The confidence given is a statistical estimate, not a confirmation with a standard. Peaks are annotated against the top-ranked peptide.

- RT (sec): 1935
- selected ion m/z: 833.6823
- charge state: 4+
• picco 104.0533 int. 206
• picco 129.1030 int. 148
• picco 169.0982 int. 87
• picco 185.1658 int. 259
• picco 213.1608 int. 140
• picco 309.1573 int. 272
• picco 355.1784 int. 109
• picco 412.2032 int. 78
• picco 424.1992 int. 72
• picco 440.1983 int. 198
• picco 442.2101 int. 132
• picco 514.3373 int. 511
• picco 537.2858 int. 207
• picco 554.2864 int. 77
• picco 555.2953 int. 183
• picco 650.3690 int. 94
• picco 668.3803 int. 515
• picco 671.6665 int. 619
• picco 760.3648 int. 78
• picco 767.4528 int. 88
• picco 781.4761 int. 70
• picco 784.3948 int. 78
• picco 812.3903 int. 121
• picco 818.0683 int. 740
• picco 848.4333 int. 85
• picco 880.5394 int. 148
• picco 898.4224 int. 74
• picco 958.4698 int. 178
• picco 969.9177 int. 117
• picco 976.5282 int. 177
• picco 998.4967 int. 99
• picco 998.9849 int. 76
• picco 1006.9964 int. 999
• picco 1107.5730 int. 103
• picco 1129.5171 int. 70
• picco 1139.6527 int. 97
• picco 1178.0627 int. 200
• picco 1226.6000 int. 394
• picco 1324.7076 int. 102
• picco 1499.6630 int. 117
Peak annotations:
514.3373  y5
1324.7076  y12
784.3948  y14++ +EN
848.4333  y15++ +Q
958.4698  y17++ +GY
1006.9964  y18++ +P
671.6665  y18+++
1178.0627  y21++ +PNM
1226.6000  y22++ +P
818.0683  y22+++
213.1608  b2 +IV
767.4528  b7
880.5394  b8 +L
129.1030  y1-H2O
998.4967  y18-NH3++
185.1658  a2
169.0982  int(PA)
309.1573  int(PPN)
355.1784  int(PAW)
440.1983  int(PPNM)
442.2101  int(PAWS)
555.2953  int(PAWSI)
668.3803  int(PAWSIL)
104.0533  immonium M
Peptide: IVPAWSILPPNMPGYQENPSGYKYDPAKAK
Estimated probability: 90%
Modifications: none
Formula: C155H231N37O43S
Calculated monoisotopic mass: 3330.6747 Da
Mass error: +7.6 ppm
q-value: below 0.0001
Species: Acididesulfobacillus acetoxydans
Measured neutral mass: 3330.700 Da
Stretches of unproven order: I1-V2, P3-I7, P10-M12, G14-Y15, E17-N18, P19-D25, P26-K30

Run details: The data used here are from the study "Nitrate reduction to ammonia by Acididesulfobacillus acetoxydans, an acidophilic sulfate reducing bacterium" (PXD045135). organism=Acididesulfobacillus acetoxydans. Acididesulfobacillus acetoxydans, an acidophilic sulfate reducer, was grown with nitrate or sulfate as electron acceptor to find enzymes of dissimilatory nitrate reduction to ammonium. Comparative proteomics of four biological replicates per condition was performed. Sample details: strain: DSM 29876; material: cells; medium: anoxic basal medium with glycerol and yeast extract; time: mid-exponential phase; treatment: sulfate as electron acceptor (20 mM sulfate). The peptides come from proteins digested with trypsin. MS/MS on Orbitrap Exploris 480, fragmentation by HCD.